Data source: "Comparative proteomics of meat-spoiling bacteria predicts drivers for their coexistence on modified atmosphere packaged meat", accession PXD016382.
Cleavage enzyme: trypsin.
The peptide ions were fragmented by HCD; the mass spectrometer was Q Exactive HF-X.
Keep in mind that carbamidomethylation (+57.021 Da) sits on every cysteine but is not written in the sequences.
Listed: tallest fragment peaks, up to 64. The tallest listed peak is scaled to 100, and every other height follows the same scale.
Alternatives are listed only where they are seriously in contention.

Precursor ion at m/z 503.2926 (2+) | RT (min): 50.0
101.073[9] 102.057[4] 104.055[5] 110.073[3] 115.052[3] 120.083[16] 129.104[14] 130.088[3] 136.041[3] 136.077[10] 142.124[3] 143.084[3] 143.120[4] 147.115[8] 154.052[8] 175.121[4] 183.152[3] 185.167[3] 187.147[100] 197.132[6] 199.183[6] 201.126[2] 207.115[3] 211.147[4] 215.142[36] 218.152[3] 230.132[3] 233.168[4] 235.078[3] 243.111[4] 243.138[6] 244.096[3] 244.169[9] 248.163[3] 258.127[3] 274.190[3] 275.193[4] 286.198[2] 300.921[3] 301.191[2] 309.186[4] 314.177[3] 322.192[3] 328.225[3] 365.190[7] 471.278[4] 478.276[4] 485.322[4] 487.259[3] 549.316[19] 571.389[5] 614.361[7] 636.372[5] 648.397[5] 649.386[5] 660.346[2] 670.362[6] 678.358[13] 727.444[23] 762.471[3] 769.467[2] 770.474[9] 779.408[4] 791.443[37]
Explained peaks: a2 = 187.147, y7 = 791.443, b2 = 215.142, y7-CH4SO = 727.444, y5 = 549.316, y1-H2O = 129.104, y6 = 678.358, y1 = 147.115, y6-CH4SO = 614.361, y3 = 365.190, LE internal = 243.138, b2-H2O = 197.132, Imm-M = 104.055, y4 = 478.276, Imm-E = 102.057, LEA internal = 314.177, b3 = 328.225, y2 = 218.152, y1-NH3 = 130.088, y2-NH3 = 201.126, y6-H2O = 660.346, y3-CH4SO = 301.191
Proposed peptide: TILEALM[+15.9949]AK
Chance of being right: 99%
Modifications: oxidation on M7 | Monoisotopic mass: 1004.5576 Da | Explained intensity: 62% | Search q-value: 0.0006 | Source protein: NAD(P)/FAD-dependent oxidoreductase (RAK27_01100, A0AAW9JRN5) | Neutral mass: 1004.571 Da